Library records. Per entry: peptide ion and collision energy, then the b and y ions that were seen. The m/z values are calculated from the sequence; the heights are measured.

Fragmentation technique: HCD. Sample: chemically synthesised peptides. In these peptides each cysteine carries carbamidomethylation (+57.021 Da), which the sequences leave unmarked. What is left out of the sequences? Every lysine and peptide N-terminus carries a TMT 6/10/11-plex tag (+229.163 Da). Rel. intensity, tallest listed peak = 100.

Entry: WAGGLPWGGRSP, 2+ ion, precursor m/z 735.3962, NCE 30
(116.071,9) = y1;(203.103,19) = y2
(359.204,2) = y3;(416.250,65) = b1
(473.247,10) = y5;(487.287,32) = b2
(544.308,9) = b3;(601.330,31) = b4
(634.349,94) = b10²⁺;(659.326,6) = y6
(677.865,39) = b11²⁺;(714.414,100) = b5
(756.379,57) = y7;(869.463,6) = y8
(926.484,7) = y9;(983.506,26) = y10
(997.546,10) = b7;(1054.543,41) = y11
(1111.589,3) = b9

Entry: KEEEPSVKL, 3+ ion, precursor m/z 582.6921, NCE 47
(294.218,14) = b1²⁺;(294.718,7) = y3²⁺
(358.739,75) = b2²⁺;(423.260,88) = b3²⁺
(487.782,59) = b4²⁺;(489.360,100) = y2
(536.308,53) = b5²⁺;(579.824,41) = b6²⁺
(580.324,53) = y8²⁺;(587.428,39) = b1
(588.428,46) = y3;(675.460,41) = y4
(716.471,29) = b2;(772.513,77) = y5
(845.513,37) = b3;(901.556,9) = y6
(974.556,38) = b4;(1159.641,23) = y8

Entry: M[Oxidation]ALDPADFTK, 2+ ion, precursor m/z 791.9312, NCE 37
(376.276,26) = y1;(377.206,9) = b1
(448.243,6) = b2;(454.258,1) = y6²⁺
(477.323,16) = y2;(561.327,4) = b3
(624.392,46) = y3;(676.354,15) = b4
(739.419,12) = y4;(810.456,5) = y5
(907.509,100) = y6;(959.471,3) = b7
(1022.536,10) = y7;(1135.620,4) = y8
(1206.657,7) = y9

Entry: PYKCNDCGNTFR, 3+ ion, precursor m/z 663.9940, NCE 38
(175.119,98) = y1;(322.187,18) = y2
(423.235,7) = y3;(424.276,20) = b3²⁺
(490.286,27) = b2;(504.291,16) = b4²⁺
(561.312,16) = b5²⁺;(594.299,18) = y5
(618.826,100) = b6²⁺;(698.841,13) = b7²⁺
(727.352,23) = b8²⁺;(750.848,11) = y10²⁺
(754.330,99) = y6;(784.374,48) = b9²⁺
(832.380,16) = y11²⁺;(834.897,21) = b10²⁺
(869.357,14) = y7;(983.400,12) = y8
(1143.431,9) = y9

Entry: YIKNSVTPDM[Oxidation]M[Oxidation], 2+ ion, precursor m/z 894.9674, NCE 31
(166.053,6) = y1;(313.089,13) = y2
(393.234,12) = b1;(428.116,5) = y3
(506.318,7) = b2;(525.168,53) = y4
(532.829,12) = b5²⁺;(582.363,28) = b6²⁺
(626.216,11) = y5;(632.887,80) = b7²⁺
(681.413,2) = b8²⁺;(738.927,100) = b9²⁺
(812.444,21) = b10²⁺;(977.618,4) = b4
(1064.651,7) = b5;(1163.719,15) = b6
(1264.767,29) = b7;(1476.846,2) = b9

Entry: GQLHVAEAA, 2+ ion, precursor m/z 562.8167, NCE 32
(161.092,3) = y2;(290.135,1) = y3
(333.200,100) = b4²⁺;(361.172,1) = y4
(382.734,49) = b5²⁺;(415.250,3) = b2
(418.253,45) = b6²⁺;(482.774,71) = b7²⁺
(518.293,30) = b8²⁺;(528.334,16) = b3
(597.299,1) = y6;(665.393,19) = b4
(764.462,6) = b5;(835.499,2) = b6

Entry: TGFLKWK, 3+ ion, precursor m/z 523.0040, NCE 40
(331.218,25) = b1;(376.276,89) = y1
(388.239,32) = b2;(460.310,16) = y3²⁺
(503.328,37) = b5²⁺;(516.852,18) = y4²⁺
(535.308,50) = b3;(562.355,100) = y2
(596.368,15) = b6²⁺;(618.897,47) = y6²⁺
(648.392,44) = b4;(919.613,15) = y3

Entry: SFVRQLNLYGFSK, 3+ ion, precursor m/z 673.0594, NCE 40
(317.202,15) = b1;(360.224,14) = b4²⁺
(376.276,63) = y1;(415.734,11) = y5²⁺
(424.253,8) = b5²⁺;(463.308,44) = y2
(464.271,21) = b2;(480.795,4) = b6²⁺
(529.298,8) = y7²⁺;(537.817,40) = b7²⁺
(563.339,33) = b3;(594.359,11) = b8²⁺
(610.376,18) = y3;(667.398,85) = y4
(675.890,10) = b9²⁺;(704.401,18) = b10²⁺
(719.440,12) = b4;(777.454,5) = y11²⁺
(777.935,8) = b11²⁺;(830.461,100) = y5
(850.988,6) = y12²⁺;(943.545,29) = y6
(1057.588,30) = y7;(1074.626,12) = b7
(1170.672,15) = y8;(1187.710,21) = b8
(1298.731,5) = y9;(1350.773,4) = b9
(1407.795,7) = b10

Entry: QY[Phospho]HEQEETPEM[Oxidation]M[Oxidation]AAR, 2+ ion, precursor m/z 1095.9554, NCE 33
(175.119,72) = y1;(246.156,25) = y2
(317.193,38) = y3;(358.229,92) = b1
(601.258,69) = b2;(611.264,43) = y5
(738.317,68) = b3;(837.359,59) = y7
(867.360,96) = b4;(995.419,63) = b5
(1124.461,100) = b6;(1253.504,98) = b7
(1354.551,66) = b8;(1580.647,37) = b10

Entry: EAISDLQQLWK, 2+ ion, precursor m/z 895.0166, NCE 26
(359.213,39) = b1;(376.276,75) = y1
(430.250,40) = b2;(543.334,61) = b3
(562.355,67) = y2;(630.366,16) = b4
(675.439,33) = y3;(715.914,2) = y10²⁺
(745.393,100) = b5;(803.498,28) = y4
(858.477,31) = b6;(931.556,27) = y5
(986.536,29) = b7;(1044.640,69) = y6
(1114.594,29) = b8;(1159.667,14) = y7
(1227.678,42) = b9;(1246.699,49) = y8
(1359.783,17) = y9;(1413.758,22) = b10
(1430.820,22) = y10